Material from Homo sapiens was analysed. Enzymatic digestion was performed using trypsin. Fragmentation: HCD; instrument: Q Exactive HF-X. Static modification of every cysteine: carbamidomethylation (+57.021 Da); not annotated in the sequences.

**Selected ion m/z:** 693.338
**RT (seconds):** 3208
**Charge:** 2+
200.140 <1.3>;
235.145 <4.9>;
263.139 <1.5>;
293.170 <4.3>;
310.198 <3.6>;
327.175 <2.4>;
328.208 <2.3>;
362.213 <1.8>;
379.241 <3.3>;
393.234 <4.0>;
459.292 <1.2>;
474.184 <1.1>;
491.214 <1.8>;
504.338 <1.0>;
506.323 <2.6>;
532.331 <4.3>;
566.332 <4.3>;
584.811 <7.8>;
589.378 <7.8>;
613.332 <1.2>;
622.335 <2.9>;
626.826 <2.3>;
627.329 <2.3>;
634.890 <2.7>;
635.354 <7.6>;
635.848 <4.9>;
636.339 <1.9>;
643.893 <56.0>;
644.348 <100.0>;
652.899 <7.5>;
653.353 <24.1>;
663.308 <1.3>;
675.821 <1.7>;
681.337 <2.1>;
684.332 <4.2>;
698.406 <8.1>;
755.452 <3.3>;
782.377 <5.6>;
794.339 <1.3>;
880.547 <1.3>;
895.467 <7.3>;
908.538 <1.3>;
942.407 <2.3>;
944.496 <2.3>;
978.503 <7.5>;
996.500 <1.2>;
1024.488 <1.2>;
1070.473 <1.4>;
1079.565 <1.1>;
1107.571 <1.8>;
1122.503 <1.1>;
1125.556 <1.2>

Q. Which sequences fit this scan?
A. FR(+6.02)T(+79.97)ITSSYYR(+6.02) - near certain

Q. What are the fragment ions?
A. 644.35 [precursor-H3PO4²⁺] | 978.50 [y8-H3PO4] | 895.47 [y7] | 782.38 [y6] | 293.17 [b2-NH3] | 684.33 [precursor-H2O²⁺] | 393.23 [b3-H3PO4] | 310.20 [b2] | 506.32 [b4-H3PO4] | 327.18 [y2-NH3] | 944.50 [b8-H3PO4] | 681.34 [y5] | 1107.57 [b9-H3PO4] | 491.21 [b3] | 663.31 [y5-H2O] | 474.18 [b3-NH3]